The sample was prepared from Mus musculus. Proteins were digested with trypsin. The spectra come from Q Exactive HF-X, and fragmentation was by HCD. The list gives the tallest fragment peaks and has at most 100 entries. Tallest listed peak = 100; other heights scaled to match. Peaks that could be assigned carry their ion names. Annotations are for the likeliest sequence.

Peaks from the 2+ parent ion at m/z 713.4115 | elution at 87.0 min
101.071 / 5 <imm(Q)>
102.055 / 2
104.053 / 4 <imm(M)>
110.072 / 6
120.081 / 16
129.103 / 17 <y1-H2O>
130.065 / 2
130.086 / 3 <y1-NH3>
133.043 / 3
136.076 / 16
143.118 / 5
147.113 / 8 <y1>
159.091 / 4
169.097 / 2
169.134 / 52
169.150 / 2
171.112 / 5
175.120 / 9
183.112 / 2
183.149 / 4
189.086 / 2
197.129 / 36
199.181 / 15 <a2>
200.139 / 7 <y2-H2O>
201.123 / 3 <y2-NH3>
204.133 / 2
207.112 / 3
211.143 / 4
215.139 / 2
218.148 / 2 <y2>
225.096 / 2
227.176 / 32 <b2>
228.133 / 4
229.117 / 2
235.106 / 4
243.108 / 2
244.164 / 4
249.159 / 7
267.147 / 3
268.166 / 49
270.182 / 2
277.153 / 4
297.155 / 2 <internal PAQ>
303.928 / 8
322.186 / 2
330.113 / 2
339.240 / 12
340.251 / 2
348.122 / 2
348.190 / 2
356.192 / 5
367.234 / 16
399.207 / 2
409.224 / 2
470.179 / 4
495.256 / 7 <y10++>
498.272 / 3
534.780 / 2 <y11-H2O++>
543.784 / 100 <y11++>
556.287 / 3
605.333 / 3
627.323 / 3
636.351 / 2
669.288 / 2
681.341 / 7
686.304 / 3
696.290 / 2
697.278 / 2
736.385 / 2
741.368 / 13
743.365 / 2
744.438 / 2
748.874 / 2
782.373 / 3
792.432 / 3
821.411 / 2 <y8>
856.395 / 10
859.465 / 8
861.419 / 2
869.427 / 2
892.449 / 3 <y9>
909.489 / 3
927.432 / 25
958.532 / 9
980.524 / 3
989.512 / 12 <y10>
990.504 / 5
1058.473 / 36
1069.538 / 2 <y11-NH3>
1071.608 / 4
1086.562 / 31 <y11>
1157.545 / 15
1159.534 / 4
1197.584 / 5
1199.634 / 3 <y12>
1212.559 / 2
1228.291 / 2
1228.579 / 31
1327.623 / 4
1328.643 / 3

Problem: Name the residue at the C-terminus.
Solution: Lysine, i.e. K.

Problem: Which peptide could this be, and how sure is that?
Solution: LLLPPAQMGSLSAK
ID confidence: secure, 99%

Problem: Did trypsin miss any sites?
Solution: Zero missed sites.

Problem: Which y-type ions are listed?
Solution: y1, y2, y8, y9, y10, y11 and y12.

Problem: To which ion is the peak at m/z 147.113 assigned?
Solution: m/z 147.113 is due to y1, that is, the last residue (K), charge 1+.

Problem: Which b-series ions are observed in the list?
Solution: b2.